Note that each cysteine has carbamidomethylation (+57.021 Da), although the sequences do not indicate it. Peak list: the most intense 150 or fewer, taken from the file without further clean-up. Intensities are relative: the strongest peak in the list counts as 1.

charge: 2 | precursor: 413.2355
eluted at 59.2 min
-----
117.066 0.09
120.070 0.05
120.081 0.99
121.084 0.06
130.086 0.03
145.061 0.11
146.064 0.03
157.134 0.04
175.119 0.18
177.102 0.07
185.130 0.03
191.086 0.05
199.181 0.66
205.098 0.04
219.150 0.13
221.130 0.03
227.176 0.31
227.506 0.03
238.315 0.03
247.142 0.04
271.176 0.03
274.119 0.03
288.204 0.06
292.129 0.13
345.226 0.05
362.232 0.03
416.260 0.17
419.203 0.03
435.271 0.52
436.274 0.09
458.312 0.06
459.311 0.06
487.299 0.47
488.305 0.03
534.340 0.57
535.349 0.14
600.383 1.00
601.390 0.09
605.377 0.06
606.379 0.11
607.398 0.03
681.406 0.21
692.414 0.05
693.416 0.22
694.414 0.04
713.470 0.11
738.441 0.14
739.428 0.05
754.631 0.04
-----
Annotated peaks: [(175.119, "y1"), (288.204, "y2"), (435.271, "y3"), (534.340, "y4"), (681.406, "y5"), (145.061, "b2"), (292.129, "b3"), (271.176, "y2-NH3"), (274.119, "b3-H2O"), (117.066, "a2"), (177.102, "internal GF-CO"), (205.098, "internal GF"), (219.150, "internal FV-CO"), (247.142, "internal FV"), (120.081, "F immonium"), (121.084, "F immonium isotope"), (146.064, "b2 isotope"), (436.274, "y3 isotope")]
Candidate sequences:
#1 SGFVFLR 99%
Mass error: +2.4 ppm | Matched intensity: 44% | From protein: Ras GTPase-activating protein 1 (Rasa1, E9PYG6) | Residues: 888-894 | Protein's organism: Mus musculus | Neutral mass: 824.456 Da | Termini: one end was not made by the enzyme

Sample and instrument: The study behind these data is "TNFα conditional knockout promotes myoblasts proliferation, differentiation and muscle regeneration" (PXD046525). Derived from Mus musculus. Protease used: trypsin. Fragment spectra were generated by HCD and measured on Orbitrap Exploris 480.